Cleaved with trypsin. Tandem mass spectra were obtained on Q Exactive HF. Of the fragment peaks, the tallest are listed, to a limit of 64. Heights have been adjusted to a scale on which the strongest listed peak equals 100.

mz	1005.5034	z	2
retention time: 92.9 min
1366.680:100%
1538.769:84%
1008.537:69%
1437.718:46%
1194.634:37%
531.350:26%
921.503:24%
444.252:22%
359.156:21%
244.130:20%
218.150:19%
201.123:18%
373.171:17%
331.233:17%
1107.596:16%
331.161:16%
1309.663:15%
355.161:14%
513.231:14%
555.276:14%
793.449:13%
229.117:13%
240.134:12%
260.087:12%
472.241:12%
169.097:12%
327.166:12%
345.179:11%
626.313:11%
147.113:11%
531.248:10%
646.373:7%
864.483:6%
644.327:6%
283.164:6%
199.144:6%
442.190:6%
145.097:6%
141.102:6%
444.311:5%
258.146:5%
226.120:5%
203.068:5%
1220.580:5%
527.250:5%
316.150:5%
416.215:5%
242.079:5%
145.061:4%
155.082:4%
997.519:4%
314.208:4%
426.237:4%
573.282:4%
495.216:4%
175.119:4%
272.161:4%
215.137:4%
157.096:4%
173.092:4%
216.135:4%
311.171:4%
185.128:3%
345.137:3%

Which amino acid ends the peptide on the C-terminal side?
Lysine, symbol K.

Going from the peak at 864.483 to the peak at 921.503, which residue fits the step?
The peaks are 57.020 apart, matching glycine (G) with residue mass 57.021.

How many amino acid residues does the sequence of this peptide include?
The peptide is 21 residues long.

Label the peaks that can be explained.
m/z 147.113: y1 +K
m/z 218.150: y2 +A
m/z 331.233: y3 +L
m/z 531.350: y5 +SL
m/z 646.373: y6 +D
m/z 793.449: y7 +F
m/z 864.483: y8 +A
m/z 921.503: y9 +G
m/z 1008.537: y10 +S
m/z 1107.596: y11 +V
m/z 1194.634: y12 +S
m/z 1309.663: y13 +D
m/z 1366.680: y14 +G
m/z 1437.718: y15 +A
m/z 1538.769: y16 +T
m/z 229.117: b2 +LD
m/z 316.150: b3 +S
m/z 373.171: b4 +G
m/z 472.241: b5 +V
m/z 573.282: b6 +T
m/z 644.327: b7 +A
m/z 314.208: y3-NH3
m/z 355.161: b4-H2O
m/z 555.276: b6-H2O
m/z 626.313: b7-H2O
m/z 201.123: a2
m/z 345.179: a4
m/z 145.061: int. SG
m/z 145.097: int. TA-CO
m/z 155.082: int. TA-H2O
m/z 157.096: int. GV
m/z 173.092: int. TA
m/z 185.128: int. LA
m/z 203.068: int. DS
m/z 226.120: int. SGV-H2O
m/z 240.134: int. GVT-H2O
m/z 242.079: int. DSG-H2O
m/z 244.130: int. SGV
m/z 258.146: int. GVT
m/z 260.087: int. DSG
m/z 272.161: int. VTA
m/z 331.161: int. SVSG
m/z 359.156: int. DSGV

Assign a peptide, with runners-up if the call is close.
LDSGVTAGDSVSGAFDSLLAK [firm, 99%]

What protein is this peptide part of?
biotin carboxylase (DC432_00350, A0A2T7WZ94, Microbacterium testaceum), residues 368 to 388 (other genes whose proteins hold it: 2).

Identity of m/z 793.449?
The signal at m/z 793.449 corresponds to y7, namely the last 7 residues (FDSLLAK), charge 1+.